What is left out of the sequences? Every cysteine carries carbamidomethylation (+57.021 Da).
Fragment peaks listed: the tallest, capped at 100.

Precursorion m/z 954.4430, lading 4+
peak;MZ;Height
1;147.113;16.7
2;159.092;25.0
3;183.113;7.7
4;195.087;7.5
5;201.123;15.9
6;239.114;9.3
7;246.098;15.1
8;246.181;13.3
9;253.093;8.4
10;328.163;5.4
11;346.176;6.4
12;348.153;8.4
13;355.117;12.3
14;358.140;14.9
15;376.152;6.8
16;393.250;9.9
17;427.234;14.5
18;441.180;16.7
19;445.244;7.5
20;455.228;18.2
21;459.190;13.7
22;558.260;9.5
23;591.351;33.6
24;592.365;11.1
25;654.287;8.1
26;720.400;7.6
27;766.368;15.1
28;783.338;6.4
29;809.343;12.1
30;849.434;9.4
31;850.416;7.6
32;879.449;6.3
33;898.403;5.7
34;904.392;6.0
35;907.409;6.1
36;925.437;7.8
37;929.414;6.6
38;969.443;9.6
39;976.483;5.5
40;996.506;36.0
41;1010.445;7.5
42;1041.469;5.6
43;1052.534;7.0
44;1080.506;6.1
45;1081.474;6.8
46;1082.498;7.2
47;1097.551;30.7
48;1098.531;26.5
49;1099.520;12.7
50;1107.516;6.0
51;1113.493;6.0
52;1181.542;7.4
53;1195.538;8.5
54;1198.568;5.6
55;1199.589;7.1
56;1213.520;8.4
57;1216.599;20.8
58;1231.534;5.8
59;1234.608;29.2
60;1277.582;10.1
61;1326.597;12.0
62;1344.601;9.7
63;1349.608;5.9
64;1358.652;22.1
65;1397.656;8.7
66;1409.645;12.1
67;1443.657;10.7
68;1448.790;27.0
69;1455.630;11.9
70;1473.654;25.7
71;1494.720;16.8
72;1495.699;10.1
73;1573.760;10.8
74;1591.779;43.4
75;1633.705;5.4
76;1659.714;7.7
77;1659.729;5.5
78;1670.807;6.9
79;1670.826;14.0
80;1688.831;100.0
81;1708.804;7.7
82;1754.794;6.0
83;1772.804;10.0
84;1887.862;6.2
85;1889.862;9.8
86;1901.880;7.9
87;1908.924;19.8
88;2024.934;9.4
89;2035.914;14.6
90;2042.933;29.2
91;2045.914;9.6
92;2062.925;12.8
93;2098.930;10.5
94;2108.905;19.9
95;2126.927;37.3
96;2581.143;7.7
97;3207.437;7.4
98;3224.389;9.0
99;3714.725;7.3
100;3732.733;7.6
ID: EVM[Oxidation]TVDHTSTNLEWLHGCPPPYHTFEEPTFVK (prob. 0.99)
PTMs: oxidation on M3; Molecular formula: C172H248N42O53S2; Intensity explained: 65%; Bonds covered: 21 of 31; Measured neutral mass: 3813.743 Da
Ion assignments:
y1: 147.113
imm(W): 159.092
internal-HG: 195.087
a2: 201.123
internal-HT: 239.114
y2: 246.181
internal-DH: 253.093
internal-PTF-H2O: 328.163
internal-PTF: 346.176
a3: 348.153
internal-HGC: 355.117
b3-H2O: 358.140
b3: 376.152
y3: 393.250
internal-PTFV: 445.244
internal-PPPY: 455.228
b4-H2O: 459.190
b5-H2O: 558.260
y5: 591.351
y6: 720.400
y7: 849.434
b8: 929.414
y8: 996.506
y27+++: 1080.506
y9: 1097.551
b11-H2O: 1213.520
y10-H2O: 1216.599
b11: 1231.534
y10: 1234.608
b12-H2O: 1326.597
b12: 1344.601
y11: 1397.656
b13-CH4SO: 1409.645
y24++: 1443.657
b13-H2O: 1455.630
b13: 1473.654
y12: 1494.720
y13-H2O: 1573.760
y13: 1591.779
b14: 1659.729
y14-H2O: 1670.826
y14: 1688.831
b15-H2O: 1754.794
b15: 1772.804
y16-H2O: 1887.862
y17-H2O: 2024.934
y17: 2042.933
b18-CH4SO: 2062.925
a18: 2098.930
b18-H2O: 2108.905
b18: 2126.927
b22: 2581.143
b27-NH3: 3207.437
b27: 3224.389

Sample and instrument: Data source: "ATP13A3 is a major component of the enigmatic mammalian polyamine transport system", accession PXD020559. Source species: Cricetulus griseus. Conditions of this sample: strain: CHO cells; material: cells; extract: membrane fraction. Digestion was done with trypsin. Measured on Q Exactive HF. The peak lists were processed by MaxQuant, which moves fragments of known charge to their 1+ m/z.